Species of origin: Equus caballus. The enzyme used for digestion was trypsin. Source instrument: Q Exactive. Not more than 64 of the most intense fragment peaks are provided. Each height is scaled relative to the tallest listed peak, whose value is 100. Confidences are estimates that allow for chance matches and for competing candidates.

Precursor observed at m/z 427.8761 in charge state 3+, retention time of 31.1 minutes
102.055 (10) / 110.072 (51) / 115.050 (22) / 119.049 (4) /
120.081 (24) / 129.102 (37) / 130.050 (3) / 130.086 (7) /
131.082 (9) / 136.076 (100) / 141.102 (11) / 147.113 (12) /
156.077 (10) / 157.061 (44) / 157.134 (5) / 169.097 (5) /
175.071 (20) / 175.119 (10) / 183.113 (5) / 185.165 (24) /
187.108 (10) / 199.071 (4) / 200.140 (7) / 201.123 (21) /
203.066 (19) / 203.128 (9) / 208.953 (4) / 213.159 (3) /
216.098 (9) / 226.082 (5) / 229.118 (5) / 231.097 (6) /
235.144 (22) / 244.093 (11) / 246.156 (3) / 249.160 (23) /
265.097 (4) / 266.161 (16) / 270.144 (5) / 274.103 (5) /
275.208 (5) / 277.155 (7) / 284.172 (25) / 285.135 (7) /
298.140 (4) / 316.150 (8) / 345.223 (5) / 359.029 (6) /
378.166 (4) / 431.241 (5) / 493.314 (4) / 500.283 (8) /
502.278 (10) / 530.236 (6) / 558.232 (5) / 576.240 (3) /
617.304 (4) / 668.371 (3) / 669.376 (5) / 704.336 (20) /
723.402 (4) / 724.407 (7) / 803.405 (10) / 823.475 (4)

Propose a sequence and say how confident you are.
SDLYVSDAFHK
Chance of being right: 0.99

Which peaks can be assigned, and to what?
m/z 136.076: imm Y
m/z 110.072: imm H
m/z 129.102: y1-H2O
m/z 284.172: y2
m/z 120.081: imm F
m/z 249.160: internal LY-CO
m/z 201.123: internal DL-CO
m/z 704.336: y6
m/z 175.071: a2
m/z 203.066: b2
m/z 266.161: y2-H2O
m/z 147.113: y1
m/z 502.278: y4
m/z 187.108: internal VS
m/z 803.405: y7
m/z 316.150: b3
m/z 285.135: internal FH
m/z 130.086: y1-NH3
m/z 277.155: internal LY
m/z 431.241: y3
m/z 274.103: internal SDA
m/z 169.097: internal VS-H2O
m/z 229.118: internal DL
m/z 298.140: b3-H2O
m/z 617.304: y5

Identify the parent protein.
Antithrombin-III (SERPINC1, P41361, Bos taurus), residues 393 to 403; it is shared, with other genes numbering 1.